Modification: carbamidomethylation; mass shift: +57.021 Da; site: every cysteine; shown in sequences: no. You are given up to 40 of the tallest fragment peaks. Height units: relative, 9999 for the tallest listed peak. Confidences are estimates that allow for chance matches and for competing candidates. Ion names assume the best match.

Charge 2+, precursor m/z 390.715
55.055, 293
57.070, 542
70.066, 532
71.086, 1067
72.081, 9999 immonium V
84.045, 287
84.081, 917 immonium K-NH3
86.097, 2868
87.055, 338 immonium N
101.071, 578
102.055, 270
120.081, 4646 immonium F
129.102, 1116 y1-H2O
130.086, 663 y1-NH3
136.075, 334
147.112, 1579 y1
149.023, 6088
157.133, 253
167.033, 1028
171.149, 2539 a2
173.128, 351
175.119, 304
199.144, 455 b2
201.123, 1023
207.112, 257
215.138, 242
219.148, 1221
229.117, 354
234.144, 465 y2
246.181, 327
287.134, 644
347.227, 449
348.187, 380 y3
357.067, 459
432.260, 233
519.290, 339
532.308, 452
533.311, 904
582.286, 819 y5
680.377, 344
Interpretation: VVSFNSK
Conf.: probable, 95%
Modifications: none
Chemical formula: C35H57N9O11
Theoretical neutral mass: 779.4178 Da
From protein: Seventh homolog of septin 1 (SHS1, Q07657)
Precursor neutral mass: 779.415 Da
Order taken from the database: S3-F4

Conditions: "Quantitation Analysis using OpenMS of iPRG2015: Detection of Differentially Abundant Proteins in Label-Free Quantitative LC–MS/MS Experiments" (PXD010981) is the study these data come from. The specimen is from Saccharomyces cerevisiae. Benchmark study testing how statistical analysis affects the detection of differentially abundant proteins in label-free LC-MS/MS. Four samples with a constant yeast tryptic digest background were spiked with six proteins at different known amounts, and each sample was analysed in three acquisitions. This project holds the OpenMS analysis exported to mzTab. Experimental condition: strain: S288c (ATCC 204508); material: tryptic digest of whole cells with spiked-in protein digests; spike-in mixture: sample 1. The peptides come from proteins digested with trypsin. The measurements used Q Exactive as the mass spectrometer and HCD for fragmentation.